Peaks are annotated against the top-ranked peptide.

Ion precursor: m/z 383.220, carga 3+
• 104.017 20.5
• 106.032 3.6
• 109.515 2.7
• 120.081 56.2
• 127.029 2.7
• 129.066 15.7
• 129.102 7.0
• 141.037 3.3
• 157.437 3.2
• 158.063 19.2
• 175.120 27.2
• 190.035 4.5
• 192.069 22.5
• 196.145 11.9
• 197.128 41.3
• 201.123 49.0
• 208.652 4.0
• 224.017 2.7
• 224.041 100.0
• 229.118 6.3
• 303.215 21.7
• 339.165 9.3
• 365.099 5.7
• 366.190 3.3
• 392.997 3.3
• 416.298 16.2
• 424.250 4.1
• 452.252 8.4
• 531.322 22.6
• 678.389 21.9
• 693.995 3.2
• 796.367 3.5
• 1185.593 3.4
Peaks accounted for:
| m/z | ion |
|---|---|
| 175.12 | y1 +R |
| 303.22 | y2 +K |
| 416.30 | y3 +I |
| 208.65 | y3 2+ |
| 531.32 | y4 +D |
| 678.39 | y5 +F |
| 339.17 | b3-H2O |
| 452.25 | b4-H2O |
| 120.08 | Imm-F |
ID: QIDIFDIKR [near certain, 99%]
Mods: none
Theoretical neutral mass: 1146.6397 Da
Bonds covered: 5 of 8
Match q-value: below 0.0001
Protein match: Immunity protein YqcF (yqcF, P45941)
Residues: 180-188
Organism: Bacillus subtilis
Precursor neutral mass: 1146.638 Da
Order not shown by the fragments: Q1-I4

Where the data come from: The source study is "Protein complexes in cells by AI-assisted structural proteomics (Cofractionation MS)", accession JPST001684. Material from Bacillus subtilis subsp. subtilis str. 168 was analysed. Experimental condition: strain: 168. The protease here was trypsin. The data come from Q Exactive.